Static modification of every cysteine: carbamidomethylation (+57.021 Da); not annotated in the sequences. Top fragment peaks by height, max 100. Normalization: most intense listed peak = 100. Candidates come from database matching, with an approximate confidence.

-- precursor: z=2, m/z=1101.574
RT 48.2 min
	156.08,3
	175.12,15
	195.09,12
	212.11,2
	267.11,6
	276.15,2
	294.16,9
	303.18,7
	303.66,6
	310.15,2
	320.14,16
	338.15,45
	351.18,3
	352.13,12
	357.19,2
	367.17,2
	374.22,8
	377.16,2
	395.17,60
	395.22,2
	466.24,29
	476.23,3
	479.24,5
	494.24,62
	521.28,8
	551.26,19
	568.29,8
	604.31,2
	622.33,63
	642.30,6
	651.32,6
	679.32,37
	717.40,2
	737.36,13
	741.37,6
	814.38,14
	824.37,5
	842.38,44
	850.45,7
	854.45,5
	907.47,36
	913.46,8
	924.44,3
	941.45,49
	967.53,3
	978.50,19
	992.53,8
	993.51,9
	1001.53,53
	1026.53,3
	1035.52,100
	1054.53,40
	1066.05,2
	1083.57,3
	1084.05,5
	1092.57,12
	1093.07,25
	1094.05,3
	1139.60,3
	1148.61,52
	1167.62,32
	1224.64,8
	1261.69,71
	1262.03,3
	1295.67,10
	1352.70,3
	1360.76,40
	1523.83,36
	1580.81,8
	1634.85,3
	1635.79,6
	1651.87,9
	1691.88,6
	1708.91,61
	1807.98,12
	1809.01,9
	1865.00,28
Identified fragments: 175.12 [y_1]; 267.11 [b_2]; 310.15 [a_3]; 320.14 [b_3-H2O]; 338.15 [b_3]; 737.36 [y_7]; 850.45 [y_8]; 978.50 [y_9]; 1035.52 [y_10]; 1092.57 [precursor-H2O²⁺]; 1093.07 [precursor-NH3²⁺]; 1167.62 [b_12]; 1224.64 [b_13]; 1352.70 [b_14]; 1634.85 [b_17-NH3]; 1651.87 [b_17]; 1865.00 [y_19]
Candidate sequences:
#1 EHAPLAGLVHAAGQLADAAYAR 0.75
#2 EHAPLAGLVHAAGQLDAAAYAR 0.10

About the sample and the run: The specimen is from Burkholderia sp. H5.7(2011). Sample conditions: strain: SRS-46; genome: SAMN08567954; material: cells; treatment: untreated (no uranium); dose: 0 µM uranium; time: 1 day; medium: 4 M medium with 0.04% yeast extract. Digest: trypsin. These spectra were measured on Q Exactive.